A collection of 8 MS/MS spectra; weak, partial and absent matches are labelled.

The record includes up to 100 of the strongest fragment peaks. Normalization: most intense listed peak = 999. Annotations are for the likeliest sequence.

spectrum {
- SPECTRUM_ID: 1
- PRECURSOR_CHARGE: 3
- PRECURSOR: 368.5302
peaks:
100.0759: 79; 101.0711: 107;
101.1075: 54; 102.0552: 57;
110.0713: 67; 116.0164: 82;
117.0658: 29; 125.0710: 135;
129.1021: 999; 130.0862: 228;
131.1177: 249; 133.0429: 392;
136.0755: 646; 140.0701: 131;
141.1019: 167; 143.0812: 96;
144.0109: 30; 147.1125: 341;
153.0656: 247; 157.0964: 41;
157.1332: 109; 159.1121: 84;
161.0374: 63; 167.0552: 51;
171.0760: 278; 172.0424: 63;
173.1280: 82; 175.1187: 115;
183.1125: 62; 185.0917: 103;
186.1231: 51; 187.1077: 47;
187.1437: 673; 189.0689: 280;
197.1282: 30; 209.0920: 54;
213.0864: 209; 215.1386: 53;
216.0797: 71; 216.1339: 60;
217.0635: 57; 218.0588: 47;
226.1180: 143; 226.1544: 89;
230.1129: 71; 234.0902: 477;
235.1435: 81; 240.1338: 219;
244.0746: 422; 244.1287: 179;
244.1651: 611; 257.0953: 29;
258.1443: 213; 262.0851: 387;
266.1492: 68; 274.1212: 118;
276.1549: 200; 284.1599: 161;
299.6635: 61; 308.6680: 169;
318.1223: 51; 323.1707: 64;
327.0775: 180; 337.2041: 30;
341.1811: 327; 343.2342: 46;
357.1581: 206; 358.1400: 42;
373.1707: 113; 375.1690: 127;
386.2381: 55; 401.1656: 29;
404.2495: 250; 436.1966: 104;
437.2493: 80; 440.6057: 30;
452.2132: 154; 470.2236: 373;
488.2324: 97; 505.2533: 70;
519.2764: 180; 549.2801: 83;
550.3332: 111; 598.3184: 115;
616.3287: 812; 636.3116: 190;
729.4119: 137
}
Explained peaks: y1+ +K at 147.1125, y2+ +E at 276.1549, y3+ +K at 404.2495, y4+ +D at 519.2764, y5+ +P at 616.3287, y5++ at 308.6680, y6+ +L at 729.4119, b2+ +IC(cam) at 274.1212, b3+ +T at 375.1690, y1-H2O+ at 129.1021, y1-NH3+ at 130.0862, y2-H2O+ at 258.1443, y3-H2O+ at 386.2381, y5-H2O+ at 598.3184, y5-H2O++ at 299.6635, b3-H2O+ at 357.1581, int PDK at 341.1811, int DKE at 373.1707, int PDKE at 470.2236, imm(K) at 101.1075, imm(E) at 102.0552, imm(C(cam)) at 133.0429
Top candidate: IC(cam)TLPDKEK (0.98)
Intensity explained: 38%

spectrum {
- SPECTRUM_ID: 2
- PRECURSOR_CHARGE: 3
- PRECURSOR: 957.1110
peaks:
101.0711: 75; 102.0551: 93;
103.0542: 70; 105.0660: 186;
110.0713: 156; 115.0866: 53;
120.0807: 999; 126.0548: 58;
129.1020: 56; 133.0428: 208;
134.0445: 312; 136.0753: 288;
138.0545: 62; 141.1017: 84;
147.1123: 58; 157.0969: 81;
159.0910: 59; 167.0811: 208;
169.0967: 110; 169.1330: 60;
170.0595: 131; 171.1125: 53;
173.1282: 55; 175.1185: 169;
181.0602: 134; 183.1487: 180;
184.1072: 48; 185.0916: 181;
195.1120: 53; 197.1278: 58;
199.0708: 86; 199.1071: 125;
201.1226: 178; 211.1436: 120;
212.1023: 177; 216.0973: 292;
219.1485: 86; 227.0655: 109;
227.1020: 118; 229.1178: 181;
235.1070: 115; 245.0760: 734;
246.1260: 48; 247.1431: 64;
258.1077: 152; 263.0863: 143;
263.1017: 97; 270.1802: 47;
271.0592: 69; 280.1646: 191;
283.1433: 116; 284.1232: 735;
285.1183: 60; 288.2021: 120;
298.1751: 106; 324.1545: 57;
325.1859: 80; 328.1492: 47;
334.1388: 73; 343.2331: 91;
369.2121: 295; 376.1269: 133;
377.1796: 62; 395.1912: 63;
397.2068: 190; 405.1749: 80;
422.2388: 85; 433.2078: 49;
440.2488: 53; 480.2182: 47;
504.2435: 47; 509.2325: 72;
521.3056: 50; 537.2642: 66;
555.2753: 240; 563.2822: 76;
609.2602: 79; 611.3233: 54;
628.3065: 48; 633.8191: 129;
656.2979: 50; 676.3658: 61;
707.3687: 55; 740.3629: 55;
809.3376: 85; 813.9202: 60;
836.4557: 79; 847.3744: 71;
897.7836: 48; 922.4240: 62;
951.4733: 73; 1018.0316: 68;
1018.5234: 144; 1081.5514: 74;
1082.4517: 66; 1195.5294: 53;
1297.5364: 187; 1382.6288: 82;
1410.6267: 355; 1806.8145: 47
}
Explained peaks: y1+ +D at 134.0445, y2+ +E at 263.0863, b2+ +SQ at 216.0973, b3+ +C(cam) at 376.1269, b11+ at 1297.5364, b12+ +I at 1410.6267, b15++ +PAD at 847.3744, b16+ +L at 1806.8145, y2-H2O+ at 245.0760, y25-H2O++ at 1382.6288, b2-NH3+ at 199.0708, int AAD at 258.1077, int LPS-H2O at 280.1646, int PAD at 284.1232, int LPS at 298.1751, int NIP at 325.1859, int ADF at 334.1388, int PSIA at 369.2121, int IPAD at 397.2068, int AADF at 405.1749, int ADFV at 433.2078, int PSIAA at 440.2488, int HDNI at 480.2182, int EIEH at 509.2325, int PSIAAD at 555.2753, imm(Q) at 101.0711, imm(E) at 102.0551, imm(H) at 110.0713, imm(F) at 120.0807, imm(C(cam)) at 133.0428
Top candidate: SQC(cam)LAEIEHDNIPADLPSIAADFVED (0.90)
Intensity explained: 50%

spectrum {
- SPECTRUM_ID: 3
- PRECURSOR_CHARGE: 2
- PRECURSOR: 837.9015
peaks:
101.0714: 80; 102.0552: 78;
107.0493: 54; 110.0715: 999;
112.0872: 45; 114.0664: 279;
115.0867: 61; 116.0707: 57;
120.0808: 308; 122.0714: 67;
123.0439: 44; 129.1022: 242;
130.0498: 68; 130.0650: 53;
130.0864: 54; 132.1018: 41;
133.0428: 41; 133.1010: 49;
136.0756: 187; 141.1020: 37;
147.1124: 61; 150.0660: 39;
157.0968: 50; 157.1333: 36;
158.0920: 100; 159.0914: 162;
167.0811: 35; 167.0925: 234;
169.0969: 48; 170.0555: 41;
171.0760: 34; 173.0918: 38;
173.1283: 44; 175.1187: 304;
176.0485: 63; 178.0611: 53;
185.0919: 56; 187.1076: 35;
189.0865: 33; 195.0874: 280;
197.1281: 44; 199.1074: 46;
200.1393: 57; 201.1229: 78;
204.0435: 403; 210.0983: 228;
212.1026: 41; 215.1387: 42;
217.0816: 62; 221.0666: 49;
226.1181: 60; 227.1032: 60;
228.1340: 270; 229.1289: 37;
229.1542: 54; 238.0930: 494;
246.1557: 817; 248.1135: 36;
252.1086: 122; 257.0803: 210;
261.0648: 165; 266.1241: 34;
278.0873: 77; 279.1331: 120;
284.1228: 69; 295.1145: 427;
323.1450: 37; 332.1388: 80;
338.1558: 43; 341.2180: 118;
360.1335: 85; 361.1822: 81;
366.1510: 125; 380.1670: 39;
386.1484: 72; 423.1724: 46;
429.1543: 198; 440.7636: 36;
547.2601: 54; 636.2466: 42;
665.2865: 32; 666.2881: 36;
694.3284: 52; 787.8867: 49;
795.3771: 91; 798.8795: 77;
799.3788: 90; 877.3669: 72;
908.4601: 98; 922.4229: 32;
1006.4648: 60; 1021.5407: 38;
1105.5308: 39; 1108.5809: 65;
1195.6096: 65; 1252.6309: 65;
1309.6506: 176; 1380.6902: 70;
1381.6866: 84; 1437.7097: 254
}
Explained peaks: y1+ +R at 175.1187, y2+ +A at 246.1557, y3+ +D at 361.1822, y4+ +W at 547.2601, y5+ +F at 694.3284, y6+ +T at 795.3771, y7+ +L at 908.4601, y8+ +I at 1021.5407, y9+ +S at 1108.5809, y10+ +S at 1195.6096, y11+ +G at 1252.6309, y12+ +G at 1309.6506, y13+ +A at 1380.6902, y14+ +G at 1437.7097, y15++ +H at 787.8867, b2+ +(carb)-GH at 238.0930, b3+ +G at 295.1145, b4+ +A at 366.1510, b5+ +G at 423.1724, y1-NH3+ at 158.0920, y2-NH3+ at 229.1289, b8-H2O+ at 636.2466, a2+ at 210.0983, a4+ at 338.1558, int HG-CO at 167.0925, int SI-CO at 173.1283, int HG at 195.0874, int LT-H2O at 197.1281, int SI at 201.1229, int LT at 215.1387, int HGA at 266.1241, int HGAG at 323.1450, imm(H) at 110.0715, imm(R-NH3) at 112.0872, imm(F) at 120.0808, imm(W) at 159.0914, y13+ isotope at 1381.6866
Top candidate: (carb)-GHGAGGSSILTFWDAR (0.90)
Intensity explained: 55%

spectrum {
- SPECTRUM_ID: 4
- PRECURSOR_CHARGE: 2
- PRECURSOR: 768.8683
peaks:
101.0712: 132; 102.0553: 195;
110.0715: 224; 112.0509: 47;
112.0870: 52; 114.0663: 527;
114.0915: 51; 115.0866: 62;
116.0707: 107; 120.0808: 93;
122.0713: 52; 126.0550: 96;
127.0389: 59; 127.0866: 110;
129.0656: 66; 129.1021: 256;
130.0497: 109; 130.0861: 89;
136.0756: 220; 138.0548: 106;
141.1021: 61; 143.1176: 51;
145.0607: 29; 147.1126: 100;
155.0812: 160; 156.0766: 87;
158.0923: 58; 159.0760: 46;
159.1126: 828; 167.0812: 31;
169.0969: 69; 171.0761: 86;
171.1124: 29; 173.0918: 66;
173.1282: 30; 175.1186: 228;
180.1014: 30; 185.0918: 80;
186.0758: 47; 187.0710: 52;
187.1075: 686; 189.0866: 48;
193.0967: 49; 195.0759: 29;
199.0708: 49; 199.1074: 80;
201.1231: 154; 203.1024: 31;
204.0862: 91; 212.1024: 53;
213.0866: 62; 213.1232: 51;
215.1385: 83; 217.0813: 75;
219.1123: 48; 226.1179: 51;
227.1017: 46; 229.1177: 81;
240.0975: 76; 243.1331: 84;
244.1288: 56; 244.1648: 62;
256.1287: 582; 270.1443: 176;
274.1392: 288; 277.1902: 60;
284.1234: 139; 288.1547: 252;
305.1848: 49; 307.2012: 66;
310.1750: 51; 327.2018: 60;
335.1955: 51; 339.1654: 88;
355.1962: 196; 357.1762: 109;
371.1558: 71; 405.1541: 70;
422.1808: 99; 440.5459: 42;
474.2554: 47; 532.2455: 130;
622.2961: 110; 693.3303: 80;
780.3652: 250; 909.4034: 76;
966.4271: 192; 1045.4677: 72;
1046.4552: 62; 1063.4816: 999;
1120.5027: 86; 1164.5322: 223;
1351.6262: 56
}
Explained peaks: y1+ +R at 175.1186, y3+ +SC(cam) at 422.1808, y5+ +SI at 622.2961, y6+ +A at 693.3303, y7+ +S at 780.3652, y8+ +E at 909.4034, y9+ +G at 966.4271, y10+ +P at 1063.4816, y10++ at 532.2455, y11+ +T at 1164.5322, b2+ +SV at 187.1075, b3+ +S at 274.1392, b5+ +VT at 474.2554, y1-NH3+ at 158.0923, y3-NH3+ at 405.1541, y10-H2O+ at 1045.4677, y10-NH3+ at 1046.4552, b2-H2O+ at 169.0969, b3-H2O+ at 256.1287, b4-H2O+ at 355.1962, a2+ at 159.1126, int PG-CO at 127.0866, int PG at 155.0812, int SA at 159.0760, int TP-CO at 171.1124, int VT-CO at 173.1282, int GE at 187.0710, int ES-CO at 189.0866, int ES-H2O at 199.0708, int TP at 199.1074, int VT at 201.1231, int ES at 217.0813, int SVT-H2O at 270.1443, int PGE at 284.1234, int SVT at 288.1547, int PGES at 371.1558, imm(E) at 102.0553, imm(R-NH3) at 112.0870
Top candidate: SVSVTPGESASISC(cam)R (0.99)
Intensity explained: 60%

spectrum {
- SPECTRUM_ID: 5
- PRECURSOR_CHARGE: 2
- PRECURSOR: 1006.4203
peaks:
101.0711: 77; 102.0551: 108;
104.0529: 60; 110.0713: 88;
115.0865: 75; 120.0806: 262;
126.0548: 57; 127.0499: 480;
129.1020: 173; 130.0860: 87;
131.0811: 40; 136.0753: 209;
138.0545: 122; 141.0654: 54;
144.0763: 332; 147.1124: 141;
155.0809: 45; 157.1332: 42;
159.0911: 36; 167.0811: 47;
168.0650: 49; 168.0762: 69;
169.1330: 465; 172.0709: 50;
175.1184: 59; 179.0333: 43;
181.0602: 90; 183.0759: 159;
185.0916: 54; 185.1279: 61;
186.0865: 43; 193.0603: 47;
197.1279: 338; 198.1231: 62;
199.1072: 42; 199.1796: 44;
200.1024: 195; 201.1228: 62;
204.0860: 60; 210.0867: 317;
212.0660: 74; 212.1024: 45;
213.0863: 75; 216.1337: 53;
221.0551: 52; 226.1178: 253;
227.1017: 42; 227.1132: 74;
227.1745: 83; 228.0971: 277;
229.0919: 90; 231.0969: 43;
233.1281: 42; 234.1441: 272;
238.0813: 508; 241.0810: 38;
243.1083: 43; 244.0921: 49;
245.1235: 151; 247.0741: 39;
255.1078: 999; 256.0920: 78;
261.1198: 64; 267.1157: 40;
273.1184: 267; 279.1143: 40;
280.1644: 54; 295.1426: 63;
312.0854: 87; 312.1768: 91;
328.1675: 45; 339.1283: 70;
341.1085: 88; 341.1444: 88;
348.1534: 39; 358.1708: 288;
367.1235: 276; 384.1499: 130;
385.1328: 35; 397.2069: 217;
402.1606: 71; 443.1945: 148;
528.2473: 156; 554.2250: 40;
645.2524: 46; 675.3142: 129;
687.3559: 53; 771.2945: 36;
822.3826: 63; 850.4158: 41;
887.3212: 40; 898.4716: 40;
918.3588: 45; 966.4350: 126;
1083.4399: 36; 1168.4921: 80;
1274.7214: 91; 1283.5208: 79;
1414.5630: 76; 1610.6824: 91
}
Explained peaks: y1+ +K at 147.1124, y2+ +S at 234.1441, y3+ +Y at 397.2069, y4+ +M at 528.2473, y5+ +F at 675.3142, y6+ +F at 822.3826, y8+ +GS at 966.4350, y10+ +SD at 1168.4921, y11+ +D at 1283.5208, y12+ +M at 1414.5630, y14+ +PV at 1610.6824, b1+ +(cam)-N at 172.0709, b2+ +T at 273.1184, b3+ +E at 402.1606, y1-H2O+ at 129.1020, y1-NH3+ at 130.0860, y2-H2O+ at 216.1337, b2-H2O+ at 255.1078, b2-NH3+ at 256.0920, b3-H2O+ at 384.1499, b3-NH3+ at 385.1328, a1+ at 144.0763, a2+ at 245.1235, int PVM at 328.1675, int PVMD at 443.1945, int PVMDSD at 645.2524, imm(E) at 102.0551, imm(M) at 104.0529, imm(F) at 120.0806, imm(Y) at 136.0753
Top candidate: (cam)-NTEPVMDSDGSFFMYSK (0.90)
Intensity explained: 40%

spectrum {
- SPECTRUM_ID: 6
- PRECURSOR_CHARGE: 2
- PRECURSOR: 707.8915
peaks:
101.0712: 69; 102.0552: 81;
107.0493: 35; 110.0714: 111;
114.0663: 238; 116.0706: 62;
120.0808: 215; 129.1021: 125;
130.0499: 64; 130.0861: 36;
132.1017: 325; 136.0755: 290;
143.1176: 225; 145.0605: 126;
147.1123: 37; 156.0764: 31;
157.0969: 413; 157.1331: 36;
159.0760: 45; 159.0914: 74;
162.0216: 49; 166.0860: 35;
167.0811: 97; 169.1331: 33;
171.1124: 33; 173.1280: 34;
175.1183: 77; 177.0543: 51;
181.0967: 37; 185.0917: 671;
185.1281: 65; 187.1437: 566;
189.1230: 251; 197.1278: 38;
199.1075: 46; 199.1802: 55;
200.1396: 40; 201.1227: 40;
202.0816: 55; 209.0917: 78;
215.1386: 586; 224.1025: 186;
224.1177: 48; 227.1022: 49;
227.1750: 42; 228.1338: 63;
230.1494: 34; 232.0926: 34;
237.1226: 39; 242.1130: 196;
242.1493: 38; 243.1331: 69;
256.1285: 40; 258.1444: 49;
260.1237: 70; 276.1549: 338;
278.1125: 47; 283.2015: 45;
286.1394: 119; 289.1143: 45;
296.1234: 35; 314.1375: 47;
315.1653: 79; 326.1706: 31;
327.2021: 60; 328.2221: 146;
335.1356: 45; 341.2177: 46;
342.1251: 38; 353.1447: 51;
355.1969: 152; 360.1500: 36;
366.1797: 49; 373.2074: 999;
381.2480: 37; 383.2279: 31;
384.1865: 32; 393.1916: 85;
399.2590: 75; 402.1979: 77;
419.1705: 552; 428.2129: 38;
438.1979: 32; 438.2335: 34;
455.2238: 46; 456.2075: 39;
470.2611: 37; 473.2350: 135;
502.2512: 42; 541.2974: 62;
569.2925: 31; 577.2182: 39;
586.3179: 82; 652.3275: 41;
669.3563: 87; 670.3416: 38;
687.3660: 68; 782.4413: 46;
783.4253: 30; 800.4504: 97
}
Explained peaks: y1+ +I at 132.1017, y2+ +G at 189.1230, y3+ +S at 276.1549, y4+ +P at 373.2074, y5+ +E at 502.2512, b2+ +TL at 215.1386, b3+ +I at 328.2221, b4+ +A at 399.2590, b7+ +SSN at 687.3660, b8+ +L at 800.4504, y2-H2O+ at 171.1124, y3-H2O+ at 258.1444, y4-H2O+ at 355.1969, b2-H2O+ at 197.1278, b4-H2O+ at 381.2480, b7-H2O+ at 669.3563, b7-NH3+ at 670.3416, b8-H2O+ at 782.4413, b8-NH3+ at 783.4253, a2+ at 187.1437, int PSG-H2O at 224.1025, int PSG at 242.1130, int SSN at 289.1143, int SNL at 315.1653, int NLL at 341.2177, int ASSN at 360.1500, int SSNL at 402.1979, int NLLE at 470.2611, imm(E) at 102.0552
Top candidate: TLIASSNLLEPSGI (0.99)
Intensity explained: 44%

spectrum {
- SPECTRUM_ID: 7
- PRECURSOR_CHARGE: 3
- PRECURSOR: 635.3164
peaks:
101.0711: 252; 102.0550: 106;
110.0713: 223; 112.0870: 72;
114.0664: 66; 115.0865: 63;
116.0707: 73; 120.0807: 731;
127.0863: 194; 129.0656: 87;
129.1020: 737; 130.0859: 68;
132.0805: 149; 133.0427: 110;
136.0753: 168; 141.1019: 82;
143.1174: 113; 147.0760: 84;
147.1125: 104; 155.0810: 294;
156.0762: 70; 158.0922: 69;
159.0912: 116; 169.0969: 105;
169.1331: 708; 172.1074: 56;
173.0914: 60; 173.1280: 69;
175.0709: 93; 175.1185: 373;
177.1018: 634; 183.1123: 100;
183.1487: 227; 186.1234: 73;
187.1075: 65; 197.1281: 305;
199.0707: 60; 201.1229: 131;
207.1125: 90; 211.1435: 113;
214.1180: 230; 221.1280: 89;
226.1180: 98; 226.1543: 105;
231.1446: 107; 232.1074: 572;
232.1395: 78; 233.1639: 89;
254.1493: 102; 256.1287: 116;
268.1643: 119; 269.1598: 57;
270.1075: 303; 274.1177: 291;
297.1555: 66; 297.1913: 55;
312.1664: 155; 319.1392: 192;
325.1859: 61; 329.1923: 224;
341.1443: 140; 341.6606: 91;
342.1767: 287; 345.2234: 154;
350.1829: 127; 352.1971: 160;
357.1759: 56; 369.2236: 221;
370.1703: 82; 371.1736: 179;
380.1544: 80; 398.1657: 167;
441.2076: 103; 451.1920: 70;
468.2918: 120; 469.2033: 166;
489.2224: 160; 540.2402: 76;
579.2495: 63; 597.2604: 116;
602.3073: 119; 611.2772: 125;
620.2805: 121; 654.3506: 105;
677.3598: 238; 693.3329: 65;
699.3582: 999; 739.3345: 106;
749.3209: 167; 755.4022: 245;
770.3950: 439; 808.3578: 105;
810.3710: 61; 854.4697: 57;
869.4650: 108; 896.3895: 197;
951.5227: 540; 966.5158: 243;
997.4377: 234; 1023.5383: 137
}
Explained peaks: y1+ +R at 175.1185, y2+ +G at 232.1395, y3+ +P at 329.1923, y4+ +C(cam) at 489.2224, y5+ +L at 602.3073, y6+ +P at 699.3582, y6++ at 350.1829, y7+ +A at 770.3950, y8+ +V at 869.4650, y9+ +P at 966.5158, y10+ +G at 1023.5383, b2+ +(cam)-VG at 214.1180, b3+ +Q at 342.1767, b6+ +PGD at 611.2772, b8+ +AG at 739.3345, b9+ +A at 810.3710, y1-NH3+ at 158.0922, y3-NH3+ at 312.1664, a1+ at 129.1020, a2+ at 186.1234, int AGP at 226.1180, int GPV at 254.1493, int PVA at 268.1643, int PGD at 270.1075, int AAGP at 297.1555, int AGPV at 325.1859, int PGDA at 341.1443, int PLC(cam) at 371.1736, int QPGD at 398.1657, int PGDAGA at 469.2033, imm(Q) at 101.0711, imm(R-NH3) at 112.0870, imm(C(cam)) at 133.0427
Top candidate: (cam)-VGQPGDAGAAGPVAPLC(cam)PGR (0.70)

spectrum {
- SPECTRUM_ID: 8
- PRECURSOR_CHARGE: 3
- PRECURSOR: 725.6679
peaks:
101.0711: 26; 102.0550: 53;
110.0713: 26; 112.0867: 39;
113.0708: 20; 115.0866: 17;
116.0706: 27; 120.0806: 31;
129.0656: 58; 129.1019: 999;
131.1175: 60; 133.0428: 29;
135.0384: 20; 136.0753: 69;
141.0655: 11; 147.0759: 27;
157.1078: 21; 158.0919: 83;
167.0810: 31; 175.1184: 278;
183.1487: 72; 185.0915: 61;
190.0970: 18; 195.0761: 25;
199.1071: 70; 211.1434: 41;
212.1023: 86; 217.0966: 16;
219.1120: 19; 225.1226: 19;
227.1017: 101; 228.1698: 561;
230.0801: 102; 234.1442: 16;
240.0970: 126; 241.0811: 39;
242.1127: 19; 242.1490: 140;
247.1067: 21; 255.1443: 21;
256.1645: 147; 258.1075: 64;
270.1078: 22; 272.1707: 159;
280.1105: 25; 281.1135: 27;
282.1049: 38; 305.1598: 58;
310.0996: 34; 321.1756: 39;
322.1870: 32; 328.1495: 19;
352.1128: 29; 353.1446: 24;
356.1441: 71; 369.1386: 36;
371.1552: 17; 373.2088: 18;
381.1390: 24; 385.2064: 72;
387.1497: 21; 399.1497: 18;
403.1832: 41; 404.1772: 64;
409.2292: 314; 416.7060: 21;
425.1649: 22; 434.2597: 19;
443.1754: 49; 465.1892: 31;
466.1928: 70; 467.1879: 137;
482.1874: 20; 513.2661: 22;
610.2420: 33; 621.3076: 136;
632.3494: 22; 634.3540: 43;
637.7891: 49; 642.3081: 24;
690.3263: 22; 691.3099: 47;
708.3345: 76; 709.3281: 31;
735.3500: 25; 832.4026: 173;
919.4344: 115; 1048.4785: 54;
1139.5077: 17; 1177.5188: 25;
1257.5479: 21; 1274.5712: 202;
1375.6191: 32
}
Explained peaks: y1+ +R at 175.1184, y2+ +P at 272.1707, y3+ +H at 409.2292, y5+ +PD at 621.3076, y6+ +N at 735.3500, y7+ +P at 832.4026, y7++ at 416.7060, y8+ +S at 919.4344, y9+ +E at 1048.4785, y10+ +E at 1177.5188, y11+ +P at 1274.5712, y11++ at 637.7891, y12+ +T at 1375.6191, b2+ +(cam)-VV at 256.1645, b3+ +E at 385.2064, b4+ +Q at 513.2661, b5+ +E at 642.3081, y1-H2O+ at 157.1078, y1-NH3+ at 158.0919, y2-NH3+ at 255.1443, y11-NH3+ at 1257.5479, a1+ at 129.1019, a2+ at 228.1698, int SP-H2O at 167.0810, int SP at 185.0915, int TP at 199.1071, int PN at 212.1023, int PE at 227.1017, int EQ-H2O at 240.0970, int EQ at 258.1075, int TPE at 328.1495, int PEE at 356.1441, int EQE-H2O at 369.1386, int EQE at 387.1497, int PEES at 443.1754, imm(Q) at 101.0711, imm(E) at 102.0550, imm(H) at 110.0713, imm(R-NH3) at 112.0867
Top candidate: (cam)-VVEQEGTTPEESPNPDHPR (0.70)

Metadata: Material from Rattus norvegicus was analysed. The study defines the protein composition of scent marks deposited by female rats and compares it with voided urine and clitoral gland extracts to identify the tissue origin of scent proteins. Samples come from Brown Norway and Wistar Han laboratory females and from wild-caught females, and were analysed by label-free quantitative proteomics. Scent marks, urine or clitoral gland extracts diluted in 25 mM ammonium bicarbonate, in-solution trypsin digestion; nanoLC C18 (50 cm) 3-40% acetonitrile gradient, Q Exactive or Q Exactive HF, DDA top-10 HCD, label-free quantification. The protein sample was treated with trypsin for digestion.